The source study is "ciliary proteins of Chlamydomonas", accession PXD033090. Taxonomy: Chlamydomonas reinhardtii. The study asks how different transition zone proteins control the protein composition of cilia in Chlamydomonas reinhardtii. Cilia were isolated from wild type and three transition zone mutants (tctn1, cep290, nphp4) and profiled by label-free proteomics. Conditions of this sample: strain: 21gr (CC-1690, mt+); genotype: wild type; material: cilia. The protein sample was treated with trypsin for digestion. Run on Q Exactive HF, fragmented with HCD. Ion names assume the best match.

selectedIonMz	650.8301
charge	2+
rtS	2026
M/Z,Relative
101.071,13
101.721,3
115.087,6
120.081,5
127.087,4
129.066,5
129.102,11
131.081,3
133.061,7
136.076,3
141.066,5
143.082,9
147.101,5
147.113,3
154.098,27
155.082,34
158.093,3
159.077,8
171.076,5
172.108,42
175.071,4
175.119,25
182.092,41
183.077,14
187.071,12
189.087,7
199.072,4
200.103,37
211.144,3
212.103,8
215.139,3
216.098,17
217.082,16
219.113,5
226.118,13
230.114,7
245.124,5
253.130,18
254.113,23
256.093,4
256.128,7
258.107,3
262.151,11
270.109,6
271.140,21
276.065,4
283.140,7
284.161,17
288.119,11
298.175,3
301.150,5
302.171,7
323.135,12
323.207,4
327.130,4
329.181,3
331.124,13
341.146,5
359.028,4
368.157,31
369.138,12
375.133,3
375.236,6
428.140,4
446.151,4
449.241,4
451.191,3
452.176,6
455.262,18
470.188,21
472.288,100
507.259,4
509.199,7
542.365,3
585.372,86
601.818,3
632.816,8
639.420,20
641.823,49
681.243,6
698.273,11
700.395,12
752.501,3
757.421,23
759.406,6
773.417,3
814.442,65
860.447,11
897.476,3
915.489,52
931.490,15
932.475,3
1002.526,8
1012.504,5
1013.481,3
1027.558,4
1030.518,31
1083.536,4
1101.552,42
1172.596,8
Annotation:
ion	m/z
y1	175.119
y2	262.151
y3	375.236
y4	472.288
y5	585.372
y6	700.395
y7	757.421
y8	814.442
y9	915.489
y10	1030.518
y11	1101.552
y12	1172.596
b2	200.103
b3	271.140
y1-17	158.093
y2-17	245.124
y4-17	455.262
y9-18	897.476
y9-18^2	449.241
y10-18	1012.504
y10-17	1013.481
y11-18	1083.536
b2-18	182.092
b2-17	183.077
b3-18	253.130
b3-17	254.113
b4-18	368.157
b4-17	369.138
b5-17	470.188
b8-18	698.273
a1	101.071
a2	172.108
parent-18^2	641.823
internal AA-28	115.087
internal TG-28	131.081
internal TG-18	141.066
internal AA	143.082
internal TG	159.077
internal AD	187.071
internal DT-28	189.087
internal DT-18	199.072
internal IP	211.144
internal TGG	216.098
internal DT	217.082
internal AAD	258.107
internal ADT-18	270.109
internal ADT	288.119
internal PLS	298.175
internal DTGG	331.124
Proposed peptide: QAADTGGDIPLSR [0.99]
Monoisotopic mass: 1299.6419 Da; Matched intensity: 73%; Bonds covered: 12 of 12; Protein: Flagellar associated protein (CHLRE_14g614850v5, A0A2K3CXH6); Species: Chlamydomonas reinhardtii; Observed mass: 1299.646 Da; Order not fixed by the main ion series: none